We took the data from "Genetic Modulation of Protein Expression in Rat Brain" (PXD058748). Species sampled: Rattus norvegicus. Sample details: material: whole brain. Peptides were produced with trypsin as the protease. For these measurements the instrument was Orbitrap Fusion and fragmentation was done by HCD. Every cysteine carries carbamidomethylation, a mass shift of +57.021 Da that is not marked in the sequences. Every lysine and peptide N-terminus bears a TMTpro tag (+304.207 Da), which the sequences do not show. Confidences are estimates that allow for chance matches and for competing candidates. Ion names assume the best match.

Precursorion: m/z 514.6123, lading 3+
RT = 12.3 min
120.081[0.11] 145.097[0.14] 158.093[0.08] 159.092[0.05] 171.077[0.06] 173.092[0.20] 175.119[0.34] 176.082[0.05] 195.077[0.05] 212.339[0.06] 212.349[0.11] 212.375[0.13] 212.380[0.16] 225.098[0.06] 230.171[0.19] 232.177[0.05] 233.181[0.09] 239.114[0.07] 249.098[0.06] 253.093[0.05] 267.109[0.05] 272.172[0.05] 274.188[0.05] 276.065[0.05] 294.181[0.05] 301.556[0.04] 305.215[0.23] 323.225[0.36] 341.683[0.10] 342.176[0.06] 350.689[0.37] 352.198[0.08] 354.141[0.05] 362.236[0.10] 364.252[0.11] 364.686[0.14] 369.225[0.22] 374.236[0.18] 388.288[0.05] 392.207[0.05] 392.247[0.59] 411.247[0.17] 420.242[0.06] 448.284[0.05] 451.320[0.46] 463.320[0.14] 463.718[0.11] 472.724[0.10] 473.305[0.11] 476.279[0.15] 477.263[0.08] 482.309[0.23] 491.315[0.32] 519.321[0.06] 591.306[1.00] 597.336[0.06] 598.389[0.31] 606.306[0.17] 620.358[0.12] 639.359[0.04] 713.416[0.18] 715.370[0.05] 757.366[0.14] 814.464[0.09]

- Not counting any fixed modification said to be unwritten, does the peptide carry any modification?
  No reportable modification.

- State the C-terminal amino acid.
  Lysine (K).

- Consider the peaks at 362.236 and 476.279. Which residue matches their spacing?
  Subtraction gives 114.043, which matches the residue mass of asparagine (N) (114.043).

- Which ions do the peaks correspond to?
  120.081 -> imm(F), 305.215 -> whole tag, 354.141 -> internal DHT, 362.236 -> b1+, 364.686 -> b4++, 448.284 -> a2+, 451.320 -> y1+, 463.718 -> b6-H2O++, 472.724 -> b6++, 476.279 -> b2+, 591.306 -> b3+, 598.389 -> y2+, 713.416 -> y3+, 814.464 -> y4+

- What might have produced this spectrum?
  GNDHTDFK (99%)

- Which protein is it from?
  Voltage-gated potassium channel KCNC4 (Kcnc4, Q63734), residues 415 to 422; it is shared, with other genes numbering 1.

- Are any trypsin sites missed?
  The peptide contains none.

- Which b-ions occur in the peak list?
  b1, b2, b3, b4 and b6.